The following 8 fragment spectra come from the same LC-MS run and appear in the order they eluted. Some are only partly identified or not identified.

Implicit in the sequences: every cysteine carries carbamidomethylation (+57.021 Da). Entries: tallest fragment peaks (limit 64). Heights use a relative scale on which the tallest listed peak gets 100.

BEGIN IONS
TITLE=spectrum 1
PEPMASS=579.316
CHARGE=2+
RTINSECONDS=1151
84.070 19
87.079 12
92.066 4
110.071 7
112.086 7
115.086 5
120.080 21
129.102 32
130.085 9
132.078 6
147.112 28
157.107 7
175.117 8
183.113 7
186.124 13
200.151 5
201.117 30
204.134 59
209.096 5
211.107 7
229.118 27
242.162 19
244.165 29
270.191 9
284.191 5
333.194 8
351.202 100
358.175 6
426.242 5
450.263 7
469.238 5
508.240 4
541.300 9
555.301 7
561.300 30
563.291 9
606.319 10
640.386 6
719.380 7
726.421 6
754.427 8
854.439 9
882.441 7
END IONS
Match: unassigned

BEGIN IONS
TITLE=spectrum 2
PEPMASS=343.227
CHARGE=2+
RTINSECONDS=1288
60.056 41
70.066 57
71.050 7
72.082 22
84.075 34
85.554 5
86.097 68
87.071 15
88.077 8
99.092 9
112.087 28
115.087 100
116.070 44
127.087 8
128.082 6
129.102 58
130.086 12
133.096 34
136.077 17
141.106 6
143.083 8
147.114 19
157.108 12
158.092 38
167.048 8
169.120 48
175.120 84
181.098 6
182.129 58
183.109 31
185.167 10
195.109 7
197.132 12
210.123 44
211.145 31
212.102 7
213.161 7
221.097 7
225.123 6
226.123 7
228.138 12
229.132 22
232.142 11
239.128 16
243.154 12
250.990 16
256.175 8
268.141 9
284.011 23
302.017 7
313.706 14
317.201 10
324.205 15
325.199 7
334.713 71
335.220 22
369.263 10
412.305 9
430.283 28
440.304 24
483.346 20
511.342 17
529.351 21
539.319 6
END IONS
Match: no peptide assigned

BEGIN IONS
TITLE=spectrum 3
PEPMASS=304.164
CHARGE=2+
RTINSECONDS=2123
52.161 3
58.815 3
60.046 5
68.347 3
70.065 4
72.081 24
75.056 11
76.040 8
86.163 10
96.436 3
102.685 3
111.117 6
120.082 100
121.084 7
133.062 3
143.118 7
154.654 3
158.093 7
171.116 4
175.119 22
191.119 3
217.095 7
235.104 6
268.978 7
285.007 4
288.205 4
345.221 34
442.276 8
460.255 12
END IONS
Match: no reliable match

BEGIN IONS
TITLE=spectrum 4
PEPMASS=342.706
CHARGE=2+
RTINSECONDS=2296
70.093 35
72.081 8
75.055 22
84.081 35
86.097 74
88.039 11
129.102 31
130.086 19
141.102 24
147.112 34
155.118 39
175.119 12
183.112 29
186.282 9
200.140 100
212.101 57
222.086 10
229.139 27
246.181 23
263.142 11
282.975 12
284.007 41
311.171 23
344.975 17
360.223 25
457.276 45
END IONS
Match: not identified

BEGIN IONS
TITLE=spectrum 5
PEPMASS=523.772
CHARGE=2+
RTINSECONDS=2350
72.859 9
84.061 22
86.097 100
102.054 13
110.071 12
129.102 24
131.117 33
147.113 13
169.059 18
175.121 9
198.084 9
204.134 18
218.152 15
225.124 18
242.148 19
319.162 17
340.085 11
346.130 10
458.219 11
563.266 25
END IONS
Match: LQEISEEAK
Estimated confidence: 85%
Fragment matches: 86.097 -> imm. L/I | 563.266 -> y5 | 129.102 -> y1-H2O | 242.148 -> b2 | 225.124 -> b2-NH3 | 218.152 -> y2 | 102.054 -> imm. E | 147.113 -> y1 | 458.219 -> y4-H2O

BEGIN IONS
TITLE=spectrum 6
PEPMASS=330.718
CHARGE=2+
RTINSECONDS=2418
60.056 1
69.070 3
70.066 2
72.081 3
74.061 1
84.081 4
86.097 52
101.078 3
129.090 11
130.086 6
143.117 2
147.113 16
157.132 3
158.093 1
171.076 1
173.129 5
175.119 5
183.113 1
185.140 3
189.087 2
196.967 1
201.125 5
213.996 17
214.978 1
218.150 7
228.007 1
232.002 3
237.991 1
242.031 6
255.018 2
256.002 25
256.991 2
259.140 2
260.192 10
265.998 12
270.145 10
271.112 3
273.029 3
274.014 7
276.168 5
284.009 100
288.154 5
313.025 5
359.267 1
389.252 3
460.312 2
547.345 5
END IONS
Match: not identified

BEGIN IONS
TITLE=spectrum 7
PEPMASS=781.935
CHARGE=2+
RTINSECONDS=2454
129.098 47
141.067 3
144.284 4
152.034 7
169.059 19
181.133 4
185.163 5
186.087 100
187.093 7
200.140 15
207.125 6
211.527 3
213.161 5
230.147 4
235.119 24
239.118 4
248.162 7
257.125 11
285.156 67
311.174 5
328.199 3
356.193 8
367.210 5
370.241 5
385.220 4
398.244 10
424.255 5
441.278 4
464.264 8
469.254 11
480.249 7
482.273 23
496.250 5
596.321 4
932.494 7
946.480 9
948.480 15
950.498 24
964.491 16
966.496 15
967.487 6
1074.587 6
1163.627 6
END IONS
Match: unidentified

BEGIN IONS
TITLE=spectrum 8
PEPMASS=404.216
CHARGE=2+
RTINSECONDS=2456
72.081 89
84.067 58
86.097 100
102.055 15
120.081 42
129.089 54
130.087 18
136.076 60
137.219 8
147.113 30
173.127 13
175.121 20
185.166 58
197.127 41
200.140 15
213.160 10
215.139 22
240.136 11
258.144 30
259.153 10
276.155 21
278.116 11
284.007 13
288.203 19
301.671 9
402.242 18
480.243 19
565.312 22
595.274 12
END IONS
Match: VLDGFEK
Estimated confidence: 60%
Fragment matches: 86.097 -> imm. L/I | 72.081 -> imm. V | 185.166 -> a2 | 120.081 -> imm. F | 147.113 -> y1 | 258.144 -> y2-H2O | 276.155 -> y2 | 480.243 -> y4 | 130.087 -> y1-NH3 | 102.055 -> imm. E | 595.274 -> y5 | 213.160 -> b2

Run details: Species listed for the study: Streptococcus pneumoniae TIGR4 and Streptococcus pneumoniae D39. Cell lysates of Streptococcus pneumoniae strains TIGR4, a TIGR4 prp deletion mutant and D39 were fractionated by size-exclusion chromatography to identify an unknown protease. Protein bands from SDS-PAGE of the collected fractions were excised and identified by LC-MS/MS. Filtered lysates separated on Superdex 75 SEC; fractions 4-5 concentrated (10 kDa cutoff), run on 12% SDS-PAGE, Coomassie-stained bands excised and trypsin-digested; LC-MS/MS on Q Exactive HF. Conditions of this sample: strain: D39; genotype: wild type; material: cell lysate; extract: size-exclusion fractions 4-5, >10 kDa, SDS-PAGE band. Proteolytic enzyme: trypsin. Spectrometer: Q Exactive HF.